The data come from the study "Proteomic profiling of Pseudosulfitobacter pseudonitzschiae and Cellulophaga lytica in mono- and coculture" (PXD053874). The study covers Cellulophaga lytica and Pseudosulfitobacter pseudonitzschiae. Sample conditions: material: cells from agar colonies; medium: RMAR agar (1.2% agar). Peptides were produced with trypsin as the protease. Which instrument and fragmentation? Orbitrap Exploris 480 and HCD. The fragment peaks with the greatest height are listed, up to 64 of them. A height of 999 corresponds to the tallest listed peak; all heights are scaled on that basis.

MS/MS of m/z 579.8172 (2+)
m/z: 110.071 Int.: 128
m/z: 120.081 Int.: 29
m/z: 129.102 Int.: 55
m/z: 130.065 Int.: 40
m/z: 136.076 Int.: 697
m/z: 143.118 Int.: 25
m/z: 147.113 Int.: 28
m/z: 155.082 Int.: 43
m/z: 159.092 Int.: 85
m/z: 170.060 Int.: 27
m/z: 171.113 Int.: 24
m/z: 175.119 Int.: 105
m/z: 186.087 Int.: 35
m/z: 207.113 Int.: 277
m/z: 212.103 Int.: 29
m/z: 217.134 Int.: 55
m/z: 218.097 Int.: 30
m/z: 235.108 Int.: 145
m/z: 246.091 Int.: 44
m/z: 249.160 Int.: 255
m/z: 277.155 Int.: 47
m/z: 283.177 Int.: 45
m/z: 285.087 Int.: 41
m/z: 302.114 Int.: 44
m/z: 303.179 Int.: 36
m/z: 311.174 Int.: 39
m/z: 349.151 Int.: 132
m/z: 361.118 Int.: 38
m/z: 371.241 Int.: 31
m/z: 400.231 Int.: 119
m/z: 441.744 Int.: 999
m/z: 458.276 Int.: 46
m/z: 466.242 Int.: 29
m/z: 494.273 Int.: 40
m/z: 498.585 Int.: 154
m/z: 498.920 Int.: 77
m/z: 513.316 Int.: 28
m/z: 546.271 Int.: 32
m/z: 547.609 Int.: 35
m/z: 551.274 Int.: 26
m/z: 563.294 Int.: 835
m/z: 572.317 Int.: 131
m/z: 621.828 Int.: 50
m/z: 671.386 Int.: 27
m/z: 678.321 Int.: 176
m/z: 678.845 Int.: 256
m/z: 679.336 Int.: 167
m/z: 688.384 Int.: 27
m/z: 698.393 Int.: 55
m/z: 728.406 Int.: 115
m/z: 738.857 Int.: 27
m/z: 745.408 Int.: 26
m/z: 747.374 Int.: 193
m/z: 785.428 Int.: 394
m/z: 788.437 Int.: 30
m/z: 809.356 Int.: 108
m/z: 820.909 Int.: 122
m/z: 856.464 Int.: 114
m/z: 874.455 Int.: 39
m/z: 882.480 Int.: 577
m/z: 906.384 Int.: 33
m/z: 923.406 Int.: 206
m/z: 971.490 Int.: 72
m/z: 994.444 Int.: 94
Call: YIPGGVNSPVR (0.99)
Elemental formula: C52H83N15O15; Intensity explained: 44%; Species: Cellulophaga lytica; Order not fixed by the main ion series: Y1-I2, P9-V10
Assigned peaks:
m/z: 110.071 Int.: 128 <?>
m/z: 120.081 Int.: 29 <?>
m/z: 129.102 Int.: 55 <?>
m/z: 130.065 Int.: 40 <?>
m/z: 136.076 Int.: 697 <Y immonium>
m/z: 143.118 Int.: 25 <?>
m/z: 147.113 Int.: 28 <?>
m/z: 155.082 Int.: 43 <int(PG)>
m/z: 159.092 Int.: 85 <?>
m/z: 170.060 Int.: 27 <?>
m/z: 171.113 Int.: 24 <?>
m/z: 175.119 Int.: 105 <y1>
m/z: 186.087 Int.: 35 <?>
m/z: 207.113 Int.: 277 <?>
m/z: 212.103 Int.: 29 <int(PGG)>
m/z: 217.134 Int.: 55 <?>
m/z: 218.097 Int.: 30 <?>
m/z: 235.108 Int.: 145 <?>
m/z: 246.091 Int.: 44 <?>
m/z: 249.160 Int.: 255 <a2>
m/z: 277.155 Int.: 47 <b2>
m/z: 283.177 Int.: 45 <?>
m/z: 285.087 Int.: 41 <?>
m/z: 302.114 Int.: 44 <?>
m/z: 303.179 Int.: 36 <?>
m/z: 311.174 Int.: 39 <int(PGGV)>
m/z: 349.151 Int.: 132 <?>
m/z: 361.118 Int.: 38 <?>
m/z: 371.241 Int.: 31 <y3>
m/z: 400.231 Int.: 119 <?>
m/z: 441.744 Int.: 999 <y9++>
m/z: 458.276 Int.: 46 <y4>
m/z: 466.242 Int.: 29 <?>
m/z: 494.273 Int.: 40 <?>
m/z: 498.585 Int.: 154 <?>
m/z: 498.920 Int.: 77 <?>
m/z: 513.316 Int.: 28 <?>
m/z: 546.271 Int.: 32 <?>
m/z: 547.609 Int.: 35 <?>
m/z: 551.274 Int.: 26 <?>
m/z: 563.294 Int.: 835 <?>
m/z: 572.317 Int.: 131 <y5>
m/z: 621.828 Int.: 50 <?>
m/z: 671.386 Int.: 27 <y6>
m/z: 678.321 Int.: 176 <?>
m/z: 678.845 Int.: 256 <?>
m/z: 679.336 Int.: 167 <?>
m/z: 688.384 Int.: 27 <?>
m/z: 698.393 Int.: 55 <?>
m/z: 728.406 Int.: 115 <y7>
m/z: 738.857 Int.: 27 <?>
m/z: 745.408 Int.: 26 <?>
m/z: 747.374 Int.: 193 <?>
m/z: 785.428 Int.: 394 <y8>
m/z: 788.437 Int.: 30 <?>
m/z: 809.356 Int.: 108 <?>
m/z: 820.909 Int.: 122 <?>
m/z: 856.464 Int.: 114 <?>
m/z: 874.455 Int.: 39 <?>
m/z: 882.480 Int.: 577 <y9>
m/z: 906.384 Int.: 33 <?>
m/z: 923.406 Int.: 206 <?>
m/z: 971.490 Int.: 72 <?>
m/z: 994.444 Int.: 94 <?>
Likely interfering peptide: WDASGQIPQR/2 at m/z 579.29, with b2 302.114, y2 303.179, y3 400.231, y4 513.316, y6 698.393, y8 856.464, y9 971.490